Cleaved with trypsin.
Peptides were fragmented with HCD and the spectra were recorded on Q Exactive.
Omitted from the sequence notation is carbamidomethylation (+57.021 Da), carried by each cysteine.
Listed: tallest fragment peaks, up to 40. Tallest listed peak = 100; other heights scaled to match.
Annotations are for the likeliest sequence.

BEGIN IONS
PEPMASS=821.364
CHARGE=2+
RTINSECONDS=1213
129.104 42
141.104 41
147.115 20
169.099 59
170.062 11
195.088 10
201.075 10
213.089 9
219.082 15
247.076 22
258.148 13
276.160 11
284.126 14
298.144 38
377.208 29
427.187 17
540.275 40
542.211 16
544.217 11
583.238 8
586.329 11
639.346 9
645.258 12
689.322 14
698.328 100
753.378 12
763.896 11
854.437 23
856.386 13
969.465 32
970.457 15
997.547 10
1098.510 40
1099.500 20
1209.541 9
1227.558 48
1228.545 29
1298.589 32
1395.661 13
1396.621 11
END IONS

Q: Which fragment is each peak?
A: y1 +K at 147.115, y2 +E at 276.160, y3 +T at 377.208, y4 +Y at 540.275, y5 +V at 639.346, y6 +N at 753.378, y7 +T at 854.437, y8 +D at 969.465, y9 +E at 1098.510, y10 +E at 1227.558, y11 +A at 1298.589, y12 +P at 1395.661, y12^2 at 698.328, b2 +MD at 247.076, b5 +PAE at 544.217, y1-H2O at 129.104, y2-H2O at 258.148, y10-H2O at 1209.541, y12-H2O^2 at 689.322, a2 at 219.082, int PA-CO at 141.104, int PA at 169.099, int DP at 213.089, int DPA at 284.126, int PAE at 298.144, int PAEE at 427.187

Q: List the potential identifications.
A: MDPAEEDTNVYTEK
ID confidence: confident

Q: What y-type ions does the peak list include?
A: y1, y2, y3, y4, y5, y6, y7, y8, y9, y10, y11 and y12.